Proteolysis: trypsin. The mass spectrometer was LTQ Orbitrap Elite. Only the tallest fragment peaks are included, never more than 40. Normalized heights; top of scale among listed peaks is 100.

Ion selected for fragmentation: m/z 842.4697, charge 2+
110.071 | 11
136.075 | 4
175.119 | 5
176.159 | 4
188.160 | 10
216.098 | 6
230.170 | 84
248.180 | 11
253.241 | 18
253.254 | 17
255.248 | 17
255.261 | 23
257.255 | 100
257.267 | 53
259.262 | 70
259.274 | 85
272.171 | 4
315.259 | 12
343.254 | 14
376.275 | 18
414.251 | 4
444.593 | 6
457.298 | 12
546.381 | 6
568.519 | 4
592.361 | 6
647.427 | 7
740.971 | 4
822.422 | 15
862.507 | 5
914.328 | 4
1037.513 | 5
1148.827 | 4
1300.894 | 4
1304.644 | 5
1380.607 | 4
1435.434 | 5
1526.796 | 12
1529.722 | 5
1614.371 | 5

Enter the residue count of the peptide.
11 residues long.

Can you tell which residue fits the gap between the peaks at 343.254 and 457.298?
Here the gap is 114.044, a match for asparagine (N) with its residue mass of 114.043.

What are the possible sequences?
[TMT6plex]-INYSDSQTGIK[TMT6plex]
Assignment confidence: confident

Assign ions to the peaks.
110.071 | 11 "?"
136.075 | 4 "imm Y"
175.119 | 5 "?"
176.159 | 4 "?"
188.160 | 10 "?"
216.098 | 6 "?"
230.170 | 84 "intact tag"
248.180 | 11 "?"
253.241 | 18 "?"
253.254 | 17 "?"
255.248 | 17 "?"
255.261 | 23 "?"
257.255 | 100 "?"
257.267 | 53 "?"
259.262 | 70 "?"
259.274 | 85 "?"
272.171 | 4 "?"
315.259 | 12 "a1"
343.254 | 14 "b1"
376.275 | 18 "y1"
414.251 | 4 "?"
444.593 | 6 "?"
457.298 | 12 "b2"
546.381 | 6 "y3"
568.519 | 4 "?"
592.361 | 6 "a3"
647.427 | 7 "y4"
740.971 | 4 "?"
822.422 | 15 "b5"
862.507 | 5 "y6"
914.328 | 4 "?"
1037.513 | 5 "b7"
1148.827 | 4 "?"
1300.894 | 4 "?"
1304.644 | 5 "?"
1380.607 | 4 "?"
1435.434 | 5 "?"
1526.796 | 12 "?"
1529.722 | 5 "?"
1614.371 | 5 "?"

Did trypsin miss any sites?
The peptide contains none.

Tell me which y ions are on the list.
y1, y3, y4 and y6.